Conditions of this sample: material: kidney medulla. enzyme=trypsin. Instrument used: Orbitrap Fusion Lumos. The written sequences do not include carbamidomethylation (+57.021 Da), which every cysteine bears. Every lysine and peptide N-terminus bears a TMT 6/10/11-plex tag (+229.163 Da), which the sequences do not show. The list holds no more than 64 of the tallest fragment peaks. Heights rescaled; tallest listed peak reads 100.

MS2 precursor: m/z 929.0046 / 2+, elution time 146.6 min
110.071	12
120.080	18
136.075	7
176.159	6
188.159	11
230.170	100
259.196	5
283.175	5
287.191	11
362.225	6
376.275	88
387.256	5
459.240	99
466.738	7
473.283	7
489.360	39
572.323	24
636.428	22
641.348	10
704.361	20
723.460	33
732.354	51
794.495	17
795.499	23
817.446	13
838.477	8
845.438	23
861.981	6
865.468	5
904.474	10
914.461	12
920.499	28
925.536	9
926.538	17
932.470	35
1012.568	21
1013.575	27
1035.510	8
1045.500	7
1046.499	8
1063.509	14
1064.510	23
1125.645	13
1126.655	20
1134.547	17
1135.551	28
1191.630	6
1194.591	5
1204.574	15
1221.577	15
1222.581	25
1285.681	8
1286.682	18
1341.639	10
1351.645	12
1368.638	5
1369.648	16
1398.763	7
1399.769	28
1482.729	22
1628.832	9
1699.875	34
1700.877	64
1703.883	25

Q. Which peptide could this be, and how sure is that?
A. GGDLCLSMASFLK (confidence 0.99)

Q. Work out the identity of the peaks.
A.
imm. F: 120.080
whole tag: 230.170
a1: 259.196
b1: 287.191
y1: 376.275
b3: 459.240
y2: 489.360
b4: 572.323
y3: 636.428
a5: 704.361
y4: 723.460
b5: 732.354
y5: 794.495
a6: 817.446
b6: 845.438
a7: 904.474
b7-H2O: 914.461
y6: 925.536
b7: 932.470
y7: 1012.568
a8: 1035.510
b8-H2O: 1045.500
b8-H2O 13C: 1046.499
b8: 1063.509
y8: 1125.645
b9: 1134.547
b10: 1221.577
y9: 1285.681
b11: 1368.638
y10: 1398.763

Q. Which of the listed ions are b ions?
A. b1, b3, b4, b5, b6, b7, b8, b9, b10 and b11.